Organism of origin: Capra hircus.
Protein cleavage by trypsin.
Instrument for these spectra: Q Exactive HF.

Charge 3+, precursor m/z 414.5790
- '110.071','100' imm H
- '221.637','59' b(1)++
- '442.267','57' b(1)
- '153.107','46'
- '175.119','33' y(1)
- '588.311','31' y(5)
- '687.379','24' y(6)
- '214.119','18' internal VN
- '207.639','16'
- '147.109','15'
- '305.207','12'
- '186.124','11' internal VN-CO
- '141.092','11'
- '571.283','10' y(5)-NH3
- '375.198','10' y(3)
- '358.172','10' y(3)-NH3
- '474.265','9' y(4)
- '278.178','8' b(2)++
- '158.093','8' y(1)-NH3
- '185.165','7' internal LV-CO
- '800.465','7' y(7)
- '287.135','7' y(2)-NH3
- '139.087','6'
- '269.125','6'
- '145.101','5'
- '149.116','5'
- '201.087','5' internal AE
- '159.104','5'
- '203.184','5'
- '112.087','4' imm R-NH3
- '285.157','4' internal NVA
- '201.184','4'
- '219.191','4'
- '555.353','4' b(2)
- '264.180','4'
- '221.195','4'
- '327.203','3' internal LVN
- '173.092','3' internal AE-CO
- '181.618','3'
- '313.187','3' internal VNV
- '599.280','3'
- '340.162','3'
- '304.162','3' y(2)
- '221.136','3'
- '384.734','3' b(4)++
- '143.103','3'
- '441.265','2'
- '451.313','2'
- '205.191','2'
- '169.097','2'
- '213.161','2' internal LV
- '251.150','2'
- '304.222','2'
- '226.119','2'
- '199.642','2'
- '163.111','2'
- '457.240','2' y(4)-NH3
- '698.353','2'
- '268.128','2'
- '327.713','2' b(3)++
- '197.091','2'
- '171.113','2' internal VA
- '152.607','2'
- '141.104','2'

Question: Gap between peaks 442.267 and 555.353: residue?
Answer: The residue matching the gap of 113.086 is leucine or isoleucine (L/I), residue mass 113.084.

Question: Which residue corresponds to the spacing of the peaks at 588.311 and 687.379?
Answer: Spacing 99.068 -> valine (V), residue mass 99.068.

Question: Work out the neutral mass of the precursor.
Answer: By the relation M = (m/z − 1.00728) × 3, M is 1240.715 Da.

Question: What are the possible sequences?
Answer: (+304.21)-HLVNVAER
Est. probability: 99%
Alternatives: nothing close

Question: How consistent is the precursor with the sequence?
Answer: By calculation the m/z is 414.5804, which means an error of -3.5 ppm.